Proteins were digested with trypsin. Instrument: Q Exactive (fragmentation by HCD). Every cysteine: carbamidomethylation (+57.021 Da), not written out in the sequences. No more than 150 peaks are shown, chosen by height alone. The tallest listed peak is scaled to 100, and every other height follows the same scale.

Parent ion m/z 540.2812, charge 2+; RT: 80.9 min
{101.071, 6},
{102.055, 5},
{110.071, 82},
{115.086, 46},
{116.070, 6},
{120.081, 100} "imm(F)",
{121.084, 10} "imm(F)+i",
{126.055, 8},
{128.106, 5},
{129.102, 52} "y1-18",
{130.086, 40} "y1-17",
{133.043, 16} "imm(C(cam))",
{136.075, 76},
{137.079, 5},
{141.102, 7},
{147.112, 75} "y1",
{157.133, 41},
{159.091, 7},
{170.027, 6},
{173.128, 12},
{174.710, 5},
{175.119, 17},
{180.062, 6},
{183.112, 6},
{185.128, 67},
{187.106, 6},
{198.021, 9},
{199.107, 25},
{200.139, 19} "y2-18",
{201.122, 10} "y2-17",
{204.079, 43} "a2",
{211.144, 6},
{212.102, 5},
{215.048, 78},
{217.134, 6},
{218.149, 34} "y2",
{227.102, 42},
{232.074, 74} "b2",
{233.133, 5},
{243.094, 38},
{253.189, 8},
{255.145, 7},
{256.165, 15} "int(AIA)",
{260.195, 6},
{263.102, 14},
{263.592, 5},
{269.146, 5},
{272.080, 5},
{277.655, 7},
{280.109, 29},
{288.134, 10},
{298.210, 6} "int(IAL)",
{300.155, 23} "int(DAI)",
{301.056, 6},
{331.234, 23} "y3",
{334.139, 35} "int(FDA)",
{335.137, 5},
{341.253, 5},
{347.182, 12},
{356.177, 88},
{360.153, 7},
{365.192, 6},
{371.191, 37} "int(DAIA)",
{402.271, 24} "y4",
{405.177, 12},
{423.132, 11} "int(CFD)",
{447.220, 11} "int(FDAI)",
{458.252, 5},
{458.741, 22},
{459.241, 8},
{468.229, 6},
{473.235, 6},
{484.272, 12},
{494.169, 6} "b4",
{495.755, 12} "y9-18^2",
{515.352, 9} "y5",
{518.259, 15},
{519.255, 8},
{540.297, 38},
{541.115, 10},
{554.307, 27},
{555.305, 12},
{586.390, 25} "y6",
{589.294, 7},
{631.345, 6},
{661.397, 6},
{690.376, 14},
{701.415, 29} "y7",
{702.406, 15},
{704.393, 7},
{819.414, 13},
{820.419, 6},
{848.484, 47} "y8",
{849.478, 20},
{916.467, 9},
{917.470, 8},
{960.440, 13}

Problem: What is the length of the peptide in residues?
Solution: 10 amino acid residues.

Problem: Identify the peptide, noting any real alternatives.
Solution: ACFDAIALAK
Confidence: very strong, 99%

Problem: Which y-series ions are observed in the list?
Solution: y1, y2, y3, y4, y5, y6, y7 and y8.

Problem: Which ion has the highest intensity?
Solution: m/z 120.081 is labelled imm(F), which refers to the immonium ion of phenylalanine.

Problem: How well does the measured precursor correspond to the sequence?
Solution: The m/z should be 540.2813 in theory, so the error is -0.2 ppm.

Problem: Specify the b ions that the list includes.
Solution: b2 and b4.